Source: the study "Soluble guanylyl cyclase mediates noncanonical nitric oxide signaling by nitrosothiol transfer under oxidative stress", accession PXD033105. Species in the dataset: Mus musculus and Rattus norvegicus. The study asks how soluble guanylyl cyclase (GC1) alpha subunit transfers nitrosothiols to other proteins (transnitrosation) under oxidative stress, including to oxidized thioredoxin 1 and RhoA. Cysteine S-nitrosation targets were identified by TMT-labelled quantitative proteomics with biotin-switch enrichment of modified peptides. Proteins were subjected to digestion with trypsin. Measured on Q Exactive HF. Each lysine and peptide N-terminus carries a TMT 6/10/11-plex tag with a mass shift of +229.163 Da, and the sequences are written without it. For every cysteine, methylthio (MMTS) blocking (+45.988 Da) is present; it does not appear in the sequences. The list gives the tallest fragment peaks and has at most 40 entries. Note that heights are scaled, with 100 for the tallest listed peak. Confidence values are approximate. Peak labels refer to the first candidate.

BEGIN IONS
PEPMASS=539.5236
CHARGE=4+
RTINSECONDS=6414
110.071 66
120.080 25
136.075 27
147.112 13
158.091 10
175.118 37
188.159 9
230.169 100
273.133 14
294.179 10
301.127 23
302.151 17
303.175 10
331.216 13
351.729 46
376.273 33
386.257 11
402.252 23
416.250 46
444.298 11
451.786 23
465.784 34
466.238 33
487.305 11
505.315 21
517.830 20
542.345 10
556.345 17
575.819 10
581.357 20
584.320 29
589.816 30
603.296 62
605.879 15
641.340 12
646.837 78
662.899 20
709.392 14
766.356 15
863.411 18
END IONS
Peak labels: 110.071: imm. H | 136.075: imm. Y | 158.091: y1-NH3 | 175.118: y1 | 230.169: whole tag | 273.133: int YH-CO | 301.127: int YH | 302.151: y4^2+ | 303.175: y2 | 351.729: b2^2+ | 416.250: b3^2+ | 465.784: b4^2+ | 466.238: y3 | 589.816: b6^2+ | 603.296: y4 | 646.837: b7^2+ | 766.356: y5 | 863.411: y6
Call: KDEVCVNPYHYQR (99%)
Modified residues: only the fixed ones; Calculated monoisotopic mass: 2154.0756 Da; Bonds covered: 10 of 12; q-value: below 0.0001